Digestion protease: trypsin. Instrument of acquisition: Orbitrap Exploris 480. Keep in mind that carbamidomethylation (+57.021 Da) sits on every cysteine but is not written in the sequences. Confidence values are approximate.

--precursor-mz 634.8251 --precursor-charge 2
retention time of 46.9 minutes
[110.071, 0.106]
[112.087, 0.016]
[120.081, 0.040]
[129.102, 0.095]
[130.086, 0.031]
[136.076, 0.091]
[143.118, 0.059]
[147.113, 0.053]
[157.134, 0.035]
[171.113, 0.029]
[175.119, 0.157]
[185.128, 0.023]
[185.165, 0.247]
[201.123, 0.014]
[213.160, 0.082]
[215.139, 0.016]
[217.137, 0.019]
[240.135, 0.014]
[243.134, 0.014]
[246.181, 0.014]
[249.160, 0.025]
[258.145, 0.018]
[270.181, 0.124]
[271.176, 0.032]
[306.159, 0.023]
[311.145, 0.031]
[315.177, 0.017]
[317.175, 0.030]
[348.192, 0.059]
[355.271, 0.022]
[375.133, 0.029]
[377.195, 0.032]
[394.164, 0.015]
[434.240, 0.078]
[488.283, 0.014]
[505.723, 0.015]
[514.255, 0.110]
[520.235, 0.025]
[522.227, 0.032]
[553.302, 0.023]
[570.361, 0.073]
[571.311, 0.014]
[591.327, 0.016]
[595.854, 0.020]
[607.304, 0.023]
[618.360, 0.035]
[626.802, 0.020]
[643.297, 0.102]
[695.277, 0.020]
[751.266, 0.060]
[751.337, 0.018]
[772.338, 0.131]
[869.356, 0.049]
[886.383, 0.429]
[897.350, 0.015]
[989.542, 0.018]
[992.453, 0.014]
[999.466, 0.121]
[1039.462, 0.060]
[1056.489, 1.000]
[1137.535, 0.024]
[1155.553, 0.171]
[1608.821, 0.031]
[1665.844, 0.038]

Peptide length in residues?
The peptide has 11 residues.

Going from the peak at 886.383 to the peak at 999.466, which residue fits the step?
The residue mass of leucine or isoleucine (L/I) is 113.084, which matches the gap of 113.083.

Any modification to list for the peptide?
No, none.

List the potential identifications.
  LVGLNEEHAMR (secure)

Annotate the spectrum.
  175.119 y1
  306.159 y2
  377.195 y3
  514.255 y4
  643.297 y5
  772.338 y6
  886.383 y7
  999.466 y8
  1056.489 y9
  1155.553 y10
  213.160 b2
  270.181 b3
  869.356 y7-NH3
  1039.462 y9-NH3
  520.235 y9-NH3^2
  1137.535 y10-H2O
  185.165 a2
  143.118 internal GL-CO
  171.113 internal GL
  110.071 imm H
  112.087 imm R-NH3